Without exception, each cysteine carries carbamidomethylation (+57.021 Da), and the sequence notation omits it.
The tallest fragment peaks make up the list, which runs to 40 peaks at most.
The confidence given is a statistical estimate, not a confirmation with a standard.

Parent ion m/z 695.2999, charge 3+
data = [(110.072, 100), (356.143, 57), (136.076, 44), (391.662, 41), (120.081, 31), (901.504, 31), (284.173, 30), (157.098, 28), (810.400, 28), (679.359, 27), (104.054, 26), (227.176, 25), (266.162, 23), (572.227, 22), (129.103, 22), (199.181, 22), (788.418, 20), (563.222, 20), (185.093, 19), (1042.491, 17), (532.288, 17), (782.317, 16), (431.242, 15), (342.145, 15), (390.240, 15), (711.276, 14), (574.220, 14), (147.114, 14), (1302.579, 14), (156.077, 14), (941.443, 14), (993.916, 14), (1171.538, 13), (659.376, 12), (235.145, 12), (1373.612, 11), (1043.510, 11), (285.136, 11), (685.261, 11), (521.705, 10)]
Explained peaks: 147.114 y1; 284.173 y2; 431.242 y3; 532.288 y4; 679.359 y5; 810.400 y6; 941.443 y7; 1042.491 y8; 1171.538 y9; 1302.579 y10; 1373.612 y11; 993.916 y16^2+; 185.093 b2; 574.220 b5; 711.276 b6; 356.143 b6^2+; 782.317 b7; 391.662 b7^2+; 521.705 b9^2+; 572.227 b10^2+; 129.103 y1-H2O; 266.162 y2-H2O; 563.222 b10-H2O^2+; 157.098 a2; 285.136 int(FH); 104.054 imm M; 110.072 imm H; 120.081 imm F
Proposed sequence: PSQ[+0.9840]MEHAMETMMFTFHK
Certainty: 99%
Alternative assignments: -
Calculated monoisotopic mass: 2082.8672 Da | Intensity explained: 74% | Bonds covered: 14 of 16 | From protein: Protein S100-A10 (S100A10, P60903) | Protein positions: 2-18 | Precursor neutral mass: 2082.878 Da | Residues whose order the peaks leave open: Q3-E5

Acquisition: The sample was sourced from Homo sapiens. Conditions of this sample: material: cell line; strain: OVCA433. Protein cleavage by trypsin. Precursor fragmentation: HCD.